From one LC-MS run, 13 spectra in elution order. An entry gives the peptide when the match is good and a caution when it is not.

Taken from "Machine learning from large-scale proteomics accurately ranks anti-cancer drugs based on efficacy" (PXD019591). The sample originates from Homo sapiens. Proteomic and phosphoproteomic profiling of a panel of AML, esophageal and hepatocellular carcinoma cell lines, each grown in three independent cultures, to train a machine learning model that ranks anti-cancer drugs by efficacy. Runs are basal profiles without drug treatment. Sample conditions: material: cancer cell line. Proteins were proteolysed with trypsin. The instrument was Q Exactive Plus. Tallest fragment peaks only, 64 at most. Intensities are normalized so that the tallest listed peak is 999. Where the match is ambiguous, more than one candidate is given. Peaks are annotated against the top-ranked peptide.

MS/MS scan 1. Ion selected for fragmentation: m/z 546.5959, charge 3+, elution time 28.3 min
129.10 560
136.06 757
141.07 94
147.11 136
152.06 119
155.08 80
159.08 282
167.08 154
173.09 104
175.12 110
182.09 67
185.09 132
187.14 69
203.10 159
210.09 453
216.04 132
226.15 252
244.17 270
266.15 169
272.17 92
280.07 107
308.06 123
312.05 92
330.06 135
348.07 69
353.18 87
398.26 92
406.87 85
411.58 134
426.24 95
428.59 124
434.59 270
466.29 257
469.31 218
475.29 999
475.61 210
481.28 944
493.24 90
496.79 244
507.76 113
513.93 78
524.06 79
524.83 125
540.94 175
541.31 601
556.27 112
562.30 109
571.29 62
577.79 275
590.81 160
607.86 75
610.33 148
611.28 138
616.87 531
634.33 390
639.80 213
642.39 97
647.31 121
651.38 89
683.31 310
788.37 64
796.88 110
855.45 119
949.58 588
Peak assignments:
mz,ion
129.10,y1-H2O+
141.07,b2-H3PO4+
147.11,y1+
226.15,y2-H2O+
244.17,y2+
308.06,b3-H3PO4+
353.18,int PGPT
398.26,y7++
411.58,y12+++
466.29,y9-H2O++
469.31,y4+
475.29,y9++
481.28,int PGPTK
513.93,parent-H3PO4+++
524.83,y10++
607.86,y12-H2O++
616.87,y12++
651.38,y13-H3PO4++
949.58,y9+
Potential peptides: {"S[Phospho]AS[Phospho]PSVPGPTKPKPK": "near certain"}
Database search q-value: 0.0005
Taxon: Homo sapiens
Precursor neutral mass: 1636.766 Da

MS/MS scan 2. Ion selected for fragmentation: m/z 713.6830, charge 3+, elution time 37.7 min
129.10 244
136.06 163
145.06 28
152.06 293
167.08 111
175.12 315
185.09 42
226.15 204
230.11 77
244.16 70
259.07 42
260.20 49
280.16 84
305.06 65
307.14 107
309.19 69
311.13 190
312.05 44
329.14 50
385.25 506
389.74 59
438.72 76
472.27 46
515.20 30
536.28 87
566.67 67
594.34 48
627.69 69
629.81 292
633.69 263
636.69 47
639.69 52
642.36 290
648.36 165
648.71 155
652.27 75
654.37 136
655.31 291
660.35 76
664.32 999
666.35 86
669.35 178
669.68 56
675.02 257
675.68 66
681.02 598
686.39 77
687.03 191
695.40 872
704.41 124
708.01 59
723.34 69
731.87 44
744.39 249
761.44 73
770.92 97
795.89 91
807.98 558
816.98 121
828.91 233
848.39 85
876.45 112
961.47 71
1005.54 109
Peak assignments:
mz,ion
145.06,b2+
175.12,y1+
329.14,b4-H3PO4+
385.25,y3+
389.74,y7-H3PO4++
438.72,y7++
652.27,b6+
660.35,b14-H3PO4++
681.02,parent-H3PO4+++
695.40,y13-H3PO4++
708.01,parent-NH3+++
744.39,y13++
807.98,y15-H3PO4++
828.91,b16-H3PO4++
848.39,b8+
876.45,y7+
961.47,b9+
Potential peptides: {"SGTT[Phospho]PKPVINSTPGRT[Phospho]PLR": "likely", "S[Phospho]GTTPKPVINSTPGRT[Phospho]PLR": "long shot", "SGT[Phospho]TPKPVINSTPGRT[Phospho]PLR": "long shot"}
Positional isomers that this scan does not fully resolve.
Taxon: Homo sapiens
Precursor neutral mass: 2138.027 Da

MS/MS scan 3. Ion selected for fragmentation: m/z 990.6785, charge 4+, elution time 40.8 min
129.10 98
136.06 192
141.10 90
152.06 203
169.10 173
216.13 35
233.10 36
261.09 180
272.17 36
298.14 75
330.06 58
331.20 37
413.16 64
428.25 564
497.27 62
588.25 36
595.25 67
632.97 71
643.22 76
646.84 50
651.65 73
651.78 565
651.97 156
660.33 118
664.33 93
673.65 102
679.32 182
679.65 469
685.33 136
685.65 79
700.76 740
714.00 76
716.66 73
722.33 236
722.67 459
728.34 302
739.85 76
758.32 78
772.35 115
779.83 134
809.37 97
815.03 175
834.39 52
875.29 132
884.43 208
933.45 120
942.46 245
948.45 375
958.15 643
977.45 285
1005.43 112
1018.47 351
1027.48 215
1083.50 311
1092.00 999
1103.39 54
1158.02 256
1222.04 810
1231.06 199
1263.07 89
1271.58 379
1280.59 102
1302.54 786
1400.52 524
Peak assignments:
mz,ion
129.10,y1-H2O+
141.10,int PA-CO
169.10,int PA
216.13,y2-H2O+
233.10,int EM-CO
261.09,int EM
298.14,int PAE
331.20,y3+
413.16,int PAED
428.25,y4+
497.27,y5-H3PO4+
595.25,y5+
643.22,int PAEDDD
646.84,b12-H2O++
651.78,y12-H3PO4++
660.33,y6-H3PO4+
700.76,y12++
758.32,y6+
884.43,b17-NH3++
948.45,b18-H2O++
977.45,b19-NH3++
1027.48,b20-H2O++
1092.00,b21-H2O++
1103.39,y9+
1158.02,b22-NH3++
1222.04,b23-H2O++
1231.06,b23++
1271.58,b24-H2O++
1280.59,b24++
1302.54,y12-H3PO4+
1400.52,y12+
Potential peptides: {"QPLSKPLQGSHHSSEGNEGTEMEVPAEDDDYS[Phospho]PPSK": "toss-up"}
Precursor neutral mass: 3958.685 Da

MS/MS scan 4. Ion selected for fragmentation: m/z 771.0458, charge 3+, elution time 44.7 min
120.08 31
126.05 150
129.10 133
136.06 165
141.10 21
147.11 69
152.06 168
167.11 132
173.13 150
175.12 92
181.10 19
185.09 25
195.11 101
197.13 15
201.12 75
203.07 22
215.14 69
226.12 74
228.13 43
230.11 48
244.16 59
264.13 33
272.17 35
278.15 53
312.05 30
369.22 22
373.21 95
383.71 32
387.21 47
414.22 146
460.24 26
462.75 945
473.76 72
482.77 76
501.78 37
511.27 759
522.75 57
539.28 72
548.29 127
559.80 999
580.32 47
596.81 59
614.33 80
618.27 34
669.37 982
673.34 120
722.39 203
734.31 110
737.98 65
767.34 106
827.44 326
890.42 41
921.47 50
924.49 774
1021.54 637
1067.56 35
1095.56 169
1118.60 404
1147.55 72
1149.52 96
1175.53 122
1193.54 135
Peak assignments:
mz,ion
175.12,y1+
195.11,int PP
226.12,int GAP
230.11,b2+
272.17,y2+
383.71,b7-H3PO4++
414.22,y8++
462.75,y9++
482.77,b9-H3PO4++
511.27,y10++
522.75,b9-H2O++
548.29,b10-H3PO4++
559.80,y11++
596.81,b11-H3PO4++
669.37,b6-H3PO4+
767.34,b6+
827.44,y8+
924.49,y9+
1021.54,y10+
1095.56,b10-H3PO4+
1118.60,y11+
1175.53,b10-H2O+
1193.54,b10+
Potential peptides: {"TQSRLT[Phospho]PPTMPPPPTTQGAPR": "likely", "TQS[Phospho]RLTPPTMPPPPTTQGAPR": "long shot", "T[Phospho]QSRLTPPTMPPPPTTQGAPR": "long shot"}
Positional isomers that this scan does not fully resolve.
Taxon: Homo sapiens
Precursor neutral mass: 2310.116 Da

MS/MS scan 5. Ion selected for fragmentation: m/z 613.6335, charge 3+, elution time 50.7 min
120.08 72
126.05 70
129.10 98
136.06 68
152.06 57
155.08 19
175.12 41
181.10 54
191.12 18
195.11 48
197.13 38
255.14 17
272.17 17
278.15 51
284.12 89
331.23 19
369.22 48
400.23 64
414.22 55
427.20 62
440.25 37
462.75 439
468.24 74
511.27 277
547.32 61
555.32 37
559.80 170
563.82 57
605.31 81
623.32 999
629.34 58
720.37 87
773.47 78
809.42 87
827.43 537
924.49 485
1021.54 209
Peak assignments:
mz,ion
175.12,y1+
195.11,int PP
197.13,b2-H3PO4+
255.14,y2-NH3+
272.17,y2+
400.23,y4+
414.22,y8++
427.20,int PPTM
462.75,y9++
511.27,y10++
559.80,y11++
623.32,b6-H3PO4+
629.34,y6+
720.37,b7-H3PO4+
809.42,y8-H2O+
827.43,y8+
924.49,y9+
1021.54,y10+
Potential peptides: {"LT[Phospho]PPTMPPPPTTQGAPR": "likely", "LTPPT[Phospho]MPPPPTTQGAPR": "long shot"}
Positional isomers that this scan does not fully resolve.
Taxon: Homo sapiens
Precursor neutral mass: 1837.879 Da

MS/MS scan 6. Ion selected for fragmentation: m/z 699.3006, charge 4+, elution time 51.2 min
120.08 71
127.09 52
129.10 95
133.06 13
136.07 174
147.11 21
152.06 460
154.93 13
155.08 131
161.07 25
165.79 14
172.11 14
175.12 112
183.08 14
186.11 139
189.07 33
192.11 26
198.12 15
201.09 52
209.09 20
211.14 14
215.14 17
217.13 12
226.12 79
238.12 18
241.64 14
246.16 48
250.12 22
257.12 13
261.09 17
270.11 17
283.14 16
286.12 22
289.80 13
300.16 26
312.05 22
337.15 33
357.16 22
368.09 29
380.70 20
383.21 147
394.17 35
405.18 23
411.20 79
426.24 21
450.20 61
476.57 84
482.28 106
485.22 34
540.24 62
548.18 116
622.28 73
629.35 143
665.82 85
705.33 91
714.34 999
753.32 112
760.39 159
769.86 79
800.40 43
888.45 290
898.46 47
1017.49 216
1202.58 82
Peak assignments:
mz,ion
120.08,F immonium
127.09,int PG-CO
155.08,int PG
161.07,int GM-CO
175.12,y1+
183.08,b2-H2O+
189.07,int GM
192.11,y3++
201.09,b2+
226.12,int PGA
241.64,y4++
246.16,y2+
257.12,int AQG
261.09,int ME
270.11,b3-H3PO4+
286.12,int PGM
357.16,int PGMA
368.09,b3+
380.70,y6++
383.21,y3+
411.20,int PGAGQ
476.57,y14+++
482.28,y4+
485.22,int PGMAQ
540.24,int PGAGQE
548.18,b5-H2O+
622.28,b7-H3PO4+
629.35,y5+
665.82,y13++
705.33,y14-H2O++
714.34,y14++
753.32,b8-H3PO4+
760.39,y6+
769.86,y15-H2O++
888.45,y8+
1017.49,y9+
1202.58,y11+
Potential peptides: {"AES[Phospho]PTPGMAQGMEPGAGQEGAMFVHAR": "very likely"}
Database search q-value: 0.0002
Taxon: Homo sapiens
Precursor neutral mass: 2793.173 Da

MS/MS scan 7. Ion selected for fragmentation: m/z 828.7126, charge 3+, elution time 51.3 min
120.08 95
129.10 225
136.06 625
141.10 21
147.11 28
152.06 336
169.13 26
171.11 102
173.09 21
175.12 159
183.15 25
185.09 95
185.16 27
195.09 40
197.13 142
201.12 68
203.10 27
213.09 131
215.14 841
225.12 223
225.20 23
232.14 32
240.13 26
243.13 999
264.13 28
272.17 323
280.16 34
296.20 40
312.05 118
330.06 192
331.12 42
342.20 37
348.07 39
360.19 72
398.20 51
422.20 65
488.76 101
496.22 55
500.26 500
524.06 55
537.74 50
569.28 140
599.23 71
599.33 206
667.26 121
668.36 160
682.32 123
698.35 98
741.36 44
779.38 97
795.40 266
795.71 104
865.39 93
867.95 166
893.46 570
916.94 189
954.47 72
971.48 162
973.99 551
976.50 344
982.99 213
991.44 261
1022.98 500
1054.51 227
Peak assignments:
mz,ion
169.13,int VP-CO
175.12,y1+
185.09,int PD-CO
197.13,int VP
213.09,int PD
215.14,a2+
225.12,b2-H2O+
243.13,b2+
272.17,y2+
342.20,b3+
496.22,y8++
500.26,y4+
537.74,y9-H3PO4++
569.28,y5-H3PO4+
667.26,y5+
668.36,y6-H3PO4+
865.39,y14++
893.46,y8-H3PO4+
916.94,y16-H3PO4++
991.44,y8+
1022.98,y18-H3PO4++
Potential peptides: {"ELVPDSNSTQLKT[Phospho]PQVS[Phospho]PMPR": "very likely", "ELVPDSNS[Phospho]TQLKTPQVS[Phospho]PMPR": "long shot"}
Positional isomers that this scan does not fully resolve.
Taxon: Homo sapiens
Precursor neutral mass: 2483.116 Da

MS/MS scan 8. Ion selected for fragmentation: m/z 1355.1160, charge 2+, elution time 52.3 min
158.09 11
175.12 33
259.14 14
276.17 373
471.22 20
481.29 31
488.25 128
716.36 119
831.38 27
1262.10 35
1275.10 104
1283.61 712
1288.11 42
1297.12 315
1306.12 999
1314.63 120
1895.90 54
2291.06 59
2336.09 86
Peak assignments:
mz,ion
158.09,y1-NH3+
175.12,y1+
259.14,y2-NH3+
276.17,y2+
471.22,y4-NH3+
481.29,b5+
488.25,y4+
716.36,y6+
831.38,y7+
1306.12,parent-H3PO4++
1895.90,b18-H3PO4+
2336.09,b22-H3PO4+
Potential peptides: {"LGPGRPLPTFPTS[Phospho]EC[Carbamidomethyl]TSDVEPDTR": "long shot", "LGPGRPLPTFPTSEC[Carbamidomethyl]TS[Phospho]DVEPDTR": "long shot", "LGPGRPLPT[Phospho]FPTSEC[Carbamidomethyl]TSDVEPDTR": "long shot", "LGPGRPLPTFPT[Phospho]SEC[Carbamidomethyl]TSDVEPDTR": "long shot"}
Positional isomers that this scan does not fully resolve.
Precursor neutral mass: 2708.217 Da

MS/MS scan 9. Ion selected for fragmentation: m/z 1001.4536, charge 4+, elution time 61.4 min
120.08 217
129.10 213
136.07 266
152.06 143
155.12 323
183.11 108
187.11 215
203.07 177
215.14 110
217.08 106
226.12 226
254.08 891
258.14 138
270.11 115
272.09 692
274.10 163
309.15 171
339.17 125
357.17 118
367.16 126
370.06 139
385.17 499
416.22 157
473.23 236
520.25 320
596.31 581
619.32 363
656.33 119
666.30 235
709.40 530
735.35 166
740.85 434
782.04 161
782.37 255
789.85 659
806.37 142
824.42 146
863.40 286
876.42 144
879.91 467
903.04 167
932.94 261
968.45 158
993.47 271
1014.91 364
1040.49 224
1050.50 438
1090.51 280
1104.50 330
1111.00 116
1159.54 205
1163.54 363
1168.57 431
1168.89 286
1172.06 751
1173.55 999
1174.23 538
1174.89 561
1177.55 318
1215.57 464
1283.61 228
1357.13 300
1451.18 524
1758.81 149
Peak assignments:
mz,ion
120.08,F immonium
129.10,y1-H2O+
203.07,b2+
258.14,y2-NH3+
270.11,int PGD
272.09,b3-H3PO4+
370.06,b3+
385.17,b4-H3PO4+
520.25,int PGDLH
596.31,y5+
619.32,int PGDLHV
709.40,y6+
740.85,y13-NH3++
782.04,y20+++
782.37,y20+++ isotope
806.37,y14++
824.42,y7+
879.91,y15++
993.47,y17++
1040.49,y9+
1050.50,y18++
1163.54,y20-H2O++
1168.57,y10+
1174.23,y32+++
1283.61,y11+
1758.81,y15+
Potential peptides: {"DSS[Phospho]LPGDLHVTSGPESPFNNIFNDVDKSEDLPSHQK": "likely", "DS[Phospho]SLPGDLHVTSGPESPFNNIFNDVDKSEDLPSHQK": "long shot", "DSSLPGDLHVTSGPES[Phospho]PFNNIFNDVDKSEDLPSHQK": "long shot"}
Positional isomers that this scan does not fully resolve.
Taxon: Homo sapiens
Precursor neutral mass: 4001.785 Da

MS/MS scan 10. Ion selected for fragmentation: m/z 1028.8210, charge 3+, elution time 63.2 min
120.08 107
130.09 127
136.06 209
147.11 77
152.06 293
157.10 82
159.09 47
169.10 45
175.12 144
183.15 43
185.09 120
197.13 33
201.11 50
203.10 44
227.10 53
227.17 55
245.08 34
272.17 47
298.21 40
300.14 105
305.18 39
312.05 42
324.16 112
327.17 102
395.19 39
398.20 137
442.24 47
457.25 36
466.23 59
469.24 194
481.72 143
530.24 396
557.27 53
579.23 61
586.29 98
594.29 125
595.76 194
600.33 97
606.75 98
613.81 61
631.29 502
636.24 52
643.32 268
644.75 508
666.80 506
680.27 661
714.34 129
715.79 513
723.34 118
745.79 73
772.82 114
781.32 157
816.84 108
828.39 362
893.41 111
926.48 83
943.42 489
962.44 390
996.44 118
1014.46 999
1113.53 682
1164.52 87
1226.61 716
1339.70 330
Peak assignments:
mz,ion
130.09,y1-NH3+
147.11,y1+
185.09,b2-H2O+
203.10,b2+
227.10,int PE
227.17,int LI
298.21,int ALI
300.14,int PMA
305.18,y3+
324.16,int PPE
395.19,int PPEA
442.24,y4+
466.23,int PPEAA
557.27,y12++
586.29,y6+
594.29,int PPEAAQ
613.81,y13++
643.32,y7+
714.34,y8+
828.39,y9+
943.42,y10+
996.44,y11-H2O+
1014.46,y11+
1113.53,y12+
1164.52,b12-H3PO4+
1226.61,y13+
1339.70,y14+
Potential peptides: {"TTPPEAAQNGQS[Phospho]PMAALILVADNAGGSHASK": "very likely"}
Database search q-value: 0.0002
Taxon: Homo sapiens
Precursor neutral mass: 3083.441 Da

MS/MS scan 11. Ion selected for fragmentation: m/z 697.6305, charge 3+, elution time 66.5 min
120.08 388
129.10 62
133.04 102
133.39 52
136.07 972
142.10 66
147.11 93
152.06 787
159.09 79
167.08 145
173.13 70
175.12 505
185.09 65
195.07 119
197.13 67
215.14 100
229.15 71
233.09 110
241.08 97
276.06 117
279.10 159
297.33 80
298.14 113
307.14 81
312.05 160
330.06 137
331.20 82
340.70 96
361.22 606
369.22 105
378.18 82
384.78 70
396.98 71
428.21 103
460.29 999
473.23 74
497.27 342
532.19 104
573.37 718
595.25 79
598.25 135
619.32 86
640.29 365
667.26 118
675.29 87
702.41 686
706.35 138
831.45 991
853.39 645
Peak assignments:
mz,ion
175.12,y1+
279.10,b2+
361.22,y3+
460.29,y4+
573.37,y5+
702.41,y6+
831.45,y7+
Potential peptides: {"YDENEDLS[Phospho]DVEEIVSVR": "very likely"}
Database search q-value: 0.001
Taxon: Homo sapiens
Precursor neutral mass: 2089.870 Da

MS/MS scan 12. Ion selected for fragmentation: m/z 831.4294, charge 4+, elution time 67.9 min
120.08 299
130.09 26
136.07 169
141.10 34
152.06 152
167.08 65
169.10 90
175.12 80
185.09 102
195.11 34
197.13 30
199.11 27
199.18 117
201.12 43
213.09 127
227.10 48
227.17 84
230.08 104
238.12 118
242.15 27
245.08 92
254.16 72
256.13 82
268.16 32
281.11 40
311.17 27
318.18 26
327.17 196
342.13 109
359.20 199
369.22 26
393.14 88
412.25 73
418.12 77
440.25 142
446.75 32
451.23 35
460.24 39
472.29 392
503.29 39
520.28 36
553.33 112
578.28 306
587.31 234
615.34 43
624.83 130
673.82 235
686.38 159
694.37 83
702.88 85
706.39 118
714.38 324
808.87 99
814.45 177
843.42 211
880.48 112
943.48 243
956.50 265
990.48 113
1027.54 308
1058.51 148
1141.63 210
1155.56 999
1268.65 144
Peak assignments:
mz,ion
167.08,int PS-H2O
175.12,y1+
185.09,int PS
199.18,int IL-CO
201.12,int LS
213.09,int PD
227.17,int IL
238.12,int PSA-H2O
242.15,int QL
245.08,int DE
254.16,b2+
256.13,int PSA
268.16,int GLP
327.17,int PSAA
342.13,int PDE
359.20,y3+
412.25,int LGQL
440.25,int PSAAI
446.75,b9-H3PO4++
472.29,y4+
503.29,b10-H3PO4++
578.28,y11++
587.31,y5+
624.83,b12-H3PO4++
673.82,b12++
686.38,y6+
702.88,b14-H3PO4++
943.48,y9+
990.48,b9+
1058.51,y10+
1141.63,b23-H3PO4++
1155.56,y11+
1268.65,y12+
Potential peptides: {"RPLSAS[Phospho]LGQLNEVGLPSAAILPDEGAVDLPSR": "toss-up", "RPLS[Phospho]ASLGQLNEVGLPSAAILPDEGAVDLPSR": "toss-up"}
Positional isomers that this scan does not fully resolve.
Taxon: Homo sapiens
Precursor neutral mass: 3321.688 Da

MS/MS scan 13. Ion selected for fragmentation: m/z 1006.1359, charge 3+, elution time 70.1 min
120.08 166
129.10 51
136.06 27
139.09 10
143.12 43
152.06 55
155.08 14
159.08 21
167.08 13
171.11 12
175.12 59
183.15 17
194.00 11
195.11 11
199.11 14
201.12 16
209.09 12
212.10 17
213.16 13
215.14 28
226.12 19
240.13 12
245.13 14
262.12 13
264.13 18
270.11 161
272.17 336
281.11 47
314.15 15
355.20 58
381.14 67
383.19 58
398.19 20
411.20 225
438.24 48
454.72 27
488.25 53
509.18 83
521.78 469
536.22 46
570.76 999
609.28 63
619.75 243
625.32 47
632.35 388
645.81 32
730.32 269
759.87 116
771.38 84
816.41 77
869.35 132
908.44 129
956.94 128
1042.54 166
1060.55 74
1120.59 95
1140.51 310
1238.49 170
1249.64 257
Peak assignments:
mz,ion
120.08,F immonium
143.12,a2+
155.08,int PG
171.11,b2+
175.12,y1+
195.11,int PP
199.11,b4-NH3++
213.16,int IV
245.13,int FP
270.11,int PGD
272.17,y2+
383.19,int PGDL
398.19,b7++
438.24,y4-H3PO4+
454.72,b8++
509.18,int PPFS[Phospho]
536.22,y4+
570.76,y10-H3PO4++
619.75,y10++
625.32,b11++
632.35,y6-H3PO4+
730.32,y6+
759.87,b14++
816.41,b15++
908.44,b8+
1120.59,b10+
1140.51,y10-H3PO4+
1238.49,y10+
1249.64,b11+
Potential peptides: {"GIKDDEHIVLEPGDLFPPFS[Phospho]PPPS[Phospho]PR": "near certain"}
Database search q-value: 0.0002
Taxon: Homo sapiens
Precursor neutral mass: 3015.386 Da